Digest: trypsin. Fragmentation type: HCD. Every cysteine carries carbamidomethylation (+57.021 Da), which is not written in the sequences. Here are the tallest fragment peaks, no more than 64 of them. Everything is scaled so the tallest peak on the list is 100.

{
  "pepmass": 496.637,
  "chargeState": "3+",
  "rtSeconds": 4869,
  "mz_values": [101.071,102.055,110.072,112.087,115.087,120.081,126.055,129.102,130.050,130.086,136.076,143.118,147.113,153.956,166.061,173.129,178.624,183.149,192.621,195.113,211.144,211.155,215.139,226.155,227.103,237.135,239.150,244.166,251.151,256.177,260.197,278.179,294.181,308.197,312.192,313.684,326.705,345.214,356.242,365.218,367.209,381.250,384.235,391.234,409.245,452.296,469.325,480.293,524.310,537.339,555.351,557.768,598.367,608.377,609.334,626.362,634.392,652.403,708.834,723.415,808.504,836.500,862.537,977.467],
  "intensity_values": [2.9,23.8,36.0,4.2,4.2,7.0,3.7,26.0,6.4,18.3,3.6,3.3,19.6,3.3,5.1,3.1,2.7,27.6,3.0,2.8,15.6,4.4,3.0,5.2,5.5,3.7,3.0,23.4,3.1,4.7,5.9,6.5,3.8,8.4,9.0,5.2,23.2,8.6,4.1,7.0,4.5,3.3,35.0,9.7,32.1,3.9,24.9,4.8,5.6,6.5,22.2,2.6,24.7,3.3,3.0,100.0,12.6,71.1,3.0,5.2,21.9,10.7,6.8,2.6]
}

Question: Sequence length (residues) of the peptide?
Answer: Number of residues: 13.

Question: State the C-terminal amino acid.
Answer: K (lysine).

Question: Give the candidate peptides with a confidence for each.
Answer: RVQLEPLPPLTPK
Probability correct: 99%

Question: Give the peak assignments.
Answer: [(101.071, "imm Q"), (102.055, "imm E"), (112.087, "imm R-NH3"), (129.102, "y1-H2O"), (130.086, "y1-NH3"), (147.113, "y1"), (183.149, "PL-CO internal"), (192.621, "b3 2+"), (195.113, "PP internal"), (211.144, "PL internal"), (215.139, "LT internal"), (226.155, "y2-H2O"), (227.103, "EP internal"), (239.150, "b2-NH3"), (244.166, "y2"), (256.177, "b2"), (278.179, "y5 2+"), (294.181, "PLT-H2O internal"), (308.197, "PLP internal"), (312.192, "PLT internal"), (313.684, "b5 2+"), (326.705, "y6 2+"), (345.214, "y3"), (356.242, "a3"), (367.209, "b3-NH3"), (384.235, "b3"), (409.245, "PPLT internal"), (480.293, "b4-NH3"), (537.339, "y5-H2O"), (555.351, "y5"), (598.367, "a5"), (609.334, "b5-NH3"), (626.362, "b5"), (634.392, "y6-H2O"), (652.403, "y6"), (723.415, "b6"), (808.504, "a7"), (836.500, "b7"), (862.537, "y8")]

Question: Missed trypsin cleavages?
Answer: The count is 1, after R1.

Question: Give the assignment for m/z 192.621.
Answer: m/z 192.621 is labelled b3 2+, which refers to the first 3 residues (RVQ), charge 2+.

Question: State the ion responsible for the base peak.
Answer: The peak at m/z 626.362 is b5: the first 5 residues (RVQLE), charge 1+.

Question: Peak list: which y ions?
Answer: y1, y2, y3, y5, y6 and y8.